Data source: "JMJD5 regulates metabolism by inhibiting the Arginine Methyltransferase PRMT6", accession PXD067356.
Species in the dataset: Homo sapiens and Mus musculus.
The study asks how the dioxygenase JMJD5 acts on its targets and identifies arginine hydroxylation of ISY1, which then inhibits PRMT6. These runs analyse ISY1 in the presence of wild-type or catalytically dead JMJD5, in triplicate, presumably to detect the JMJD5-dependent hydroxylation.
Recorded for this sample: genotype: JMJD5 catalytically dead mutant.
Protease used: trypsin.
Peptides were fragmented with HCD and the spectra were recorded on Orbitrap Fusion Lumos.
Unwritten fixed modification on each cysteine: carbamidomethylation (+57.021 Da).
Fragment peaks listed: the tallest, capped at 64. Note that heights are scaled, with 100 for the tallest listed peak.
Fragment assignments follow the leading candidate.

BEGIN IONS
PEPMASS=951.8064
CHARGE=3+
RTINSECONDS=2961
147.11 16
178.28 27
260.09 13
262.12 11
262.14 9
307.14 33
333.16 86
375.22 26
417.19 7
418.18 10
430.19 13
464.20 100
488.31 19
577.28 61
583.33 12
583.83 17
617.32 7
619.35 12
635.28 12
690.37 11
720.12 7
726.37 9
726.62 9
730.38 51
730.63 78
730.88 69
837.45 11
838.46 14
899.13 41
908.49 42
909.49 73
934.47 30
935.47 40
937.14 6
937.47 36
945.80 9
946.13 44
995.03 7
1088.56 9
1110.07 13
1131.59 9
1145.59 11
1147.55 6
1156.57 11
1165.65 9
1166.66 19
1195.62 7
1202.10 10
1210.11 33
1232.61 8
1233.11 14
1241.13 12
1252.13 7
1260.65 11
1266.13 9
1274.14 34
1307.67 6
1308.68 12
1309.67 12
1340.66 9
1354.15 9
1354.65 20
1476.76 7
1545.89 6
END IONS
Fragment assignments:
p-NH3³⁺	946.13
y24³⁺	899.13
b23²⁺	1274.14
y2	307.14
b22²⁺	1210.11
b24²⁺ isotope	1354.65
y1	147.11
b2	260.09
b20²⁺	1110.07
b4	430.19
y5	635.28
y22²⁺	1241.13
b10	1145.59
y3-NH3	418.18
b24²⁺	1354.15
p-H2O³⁺	945.80
y3-H2O	417.19
y10²⁺	617.32
b18²⁺	995.03
y20-NH3²⁺	1147.55
Peptide candidates:
#1 [Carbamyl]-DTLGLFLREGSASTEVLRTEAEQCK: 30%
#2 another sequence or form: 70%
Measured neutral mass: 2852.397 Da